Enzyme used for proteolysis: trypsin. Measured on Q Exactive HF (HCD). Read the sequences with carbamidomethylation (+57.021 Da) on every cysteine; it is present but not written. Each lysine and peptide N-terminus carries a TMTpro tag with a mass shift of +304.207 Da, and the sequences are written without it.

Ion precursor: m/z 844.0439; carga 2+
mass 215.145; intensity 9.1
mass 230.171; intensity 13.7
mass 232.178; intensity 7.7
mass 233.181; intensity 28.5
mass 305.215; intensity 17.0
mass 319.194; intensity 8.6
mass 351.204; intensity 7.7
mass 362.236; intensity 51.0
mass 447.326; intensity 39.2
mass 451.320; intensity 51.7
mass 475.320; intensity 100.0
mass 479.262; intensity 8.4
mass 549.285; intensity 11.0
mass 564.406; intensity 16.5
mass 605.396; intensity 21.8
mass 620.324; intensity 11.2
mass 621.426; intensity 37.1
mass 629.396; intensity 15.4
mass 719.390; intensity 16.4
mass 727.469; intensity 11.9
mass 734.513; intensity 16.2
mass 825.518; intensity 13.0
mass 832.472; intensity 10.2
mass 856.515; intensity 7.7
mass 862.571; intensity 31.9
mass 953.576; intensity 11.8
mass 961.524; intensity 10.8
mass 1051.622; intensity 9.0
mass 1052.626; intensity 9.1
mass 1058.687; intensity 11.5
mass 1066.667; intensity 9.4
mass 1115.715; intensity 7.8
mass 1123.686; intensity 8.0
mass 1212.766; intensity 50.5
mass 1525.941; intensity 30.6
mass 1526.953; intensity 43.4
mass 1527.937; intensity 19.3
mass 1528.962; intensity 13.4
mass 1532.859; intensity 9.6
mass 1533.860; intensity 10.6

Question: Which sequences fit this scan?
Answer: GLPGPVGALGLK
Chance of being right: 99%

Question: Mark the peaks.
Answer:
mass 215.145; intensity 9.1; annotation ?
mass 230.171; intensity 13.7; annotation ?
mass 232.178; intensity 7.7; annotation ?
mass 233.181; intensity 28.5; annotation ?
mass 305.215; intensity 17.0; annotation whole tag
mass 319.194; intensity 8.6; annotation ?
mass 351.204; intensity 7.7; annotation PGPV internal
mass 362.236; intensity 51.0; annotation b1
mass 447.326; intensity 39.2; annotation a2
mass 451.320; intensity 51.7; annotation y1
mass 475.320; intensity 100.0; annotation b2
mass 479.262; intensity 8.4; annotation PGPVGA internal
mass 549.285; intensity 11.0; annotation ?
mass 564.406; intensity 16.5; annotation y2
mass 605.396; intensity 21.8; annotation ?
mass 620.324; intensity 11.2; annotation ?
mass 621.426; intensity 37.1; annotation y3
mass 629.396; intensity 15.4; annotation b4
mass 719.390; intensity 16.4; annotation ?
mass 727.469; intensity 11.9; annotation ?
mass 734.513; intensity 16.2; annotation y4
mass 825.518; intensity 13.0; annotation b6
mass 832.472; intensity 10.2; annotation ?
mass 856.515; intensity 7.7; annotation ?
mass 862.571; intensity 31.9; annotation y6
mass 953.576; intensity 11.8; annotation b8
mass 961.524; intensity 10.8; annotation ?
mass 1051.622; intensity 9.0; annotation ?
mass 1052.626; intensity 9.1; annotation ?
mass 1058.687; intensity 11.5; annotation y8
mass 1066.667; intensity 9.4; annotation b9
mass 1115.715; intensity 7.8; annotation y9
mass 1123.686; intensity 8.0; annotation b10
mass 1212.766; intensity 50.5; annotation y10
mass 1525.941; intensity 30.6; annotation ?
mass 1526.953; intensity 43.4; annotation ?
mass 1527.937; intensity 19.3; annotation ?
mass 1528.962; intensity 13.4; annotation ?
mass 1532.859; intensity 9.6; annotation ?
mass 1533.860; intensity 10.6; annotation ?
Probably co-isolated: EDAVLEYLK (2+), giving 549.285 b2; 620.324 b3; 719.390 b4; 727.469 y3; 832.472 b5; 856.515 y4; 961.524 b6